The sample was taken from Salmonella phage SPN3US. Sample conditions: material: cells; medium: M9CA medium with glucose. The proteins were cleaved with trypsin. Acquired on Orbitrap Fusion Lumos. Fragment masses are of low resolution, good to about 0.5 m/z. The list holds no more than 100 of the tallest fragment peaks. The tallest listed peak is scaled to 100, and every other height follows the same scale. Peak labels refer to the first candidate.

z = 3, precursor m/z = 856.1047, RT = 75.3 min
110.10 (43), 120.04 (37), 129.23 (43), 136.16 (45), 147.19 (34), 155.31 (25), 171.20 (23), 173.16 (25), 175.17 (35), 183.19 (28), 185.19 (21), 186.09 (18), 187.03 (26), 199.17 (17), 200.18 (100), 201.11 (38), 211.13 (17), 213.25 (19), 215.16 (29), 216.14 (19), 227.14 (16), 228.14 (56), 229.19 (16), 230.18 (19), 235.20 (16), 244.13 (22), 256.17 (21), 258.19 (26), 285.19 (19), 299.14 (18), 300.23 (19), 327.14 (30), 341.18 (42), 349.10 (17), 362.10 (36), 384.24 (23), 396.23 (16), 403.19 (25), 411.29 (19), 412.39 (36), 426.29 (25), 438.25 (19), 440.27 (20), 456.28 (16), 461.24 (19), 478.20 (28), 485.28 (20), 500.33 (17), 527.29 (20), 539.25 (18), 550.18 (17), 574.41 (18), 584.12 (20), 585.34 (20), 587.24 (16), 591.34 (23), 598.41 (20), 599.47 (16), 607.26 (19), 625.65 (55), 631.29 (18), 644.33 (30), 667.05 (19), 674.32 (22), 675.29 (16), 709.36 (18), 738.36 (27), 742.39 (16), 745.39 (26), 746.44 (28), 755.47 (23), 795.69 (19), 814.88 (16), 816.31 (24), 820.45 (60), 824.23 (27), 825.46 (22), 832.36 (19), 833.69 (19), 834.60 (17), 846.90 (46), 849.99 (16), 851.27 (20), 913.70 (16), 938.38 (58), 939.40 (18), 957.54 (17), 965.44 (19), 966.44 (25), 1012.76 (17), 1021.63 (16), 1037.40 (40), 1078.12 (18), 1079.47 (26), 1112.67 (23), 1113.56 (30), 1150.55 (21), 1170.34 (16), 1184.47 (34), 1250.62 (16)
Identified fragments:
  200.18 a_2+
  228.14 b_2+
  110.10 imm H
  341.18 b_3+
  120.04 imm F
  412.39 b_4+
  175.17 y_1+
  1113.56 y_21++
  644.33 y_12++
  746.44 y_14++
  1079.47 y_10+
  403.19 y_3+
  1150.55 y_11+
  1078.12 y_20++
  550.18 y_4+
  211.13 b_2-NH3+
  957.54 y_18++
  1170.34 y_22++
  1021.63 y_19++
Proposed peptide: NILAIQSHVVFGHAGNSAAEFPMR
Estimated probability: 0.99
Calculated mass: 2565.2911 Da
Precursor error: +0.5 ppm
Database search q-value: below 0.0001
Precursor neutral mass: 2565.292 Da
Stretches of unproven order: N1-I2, S7-V10, F11-G12, G15-E20, P22-M23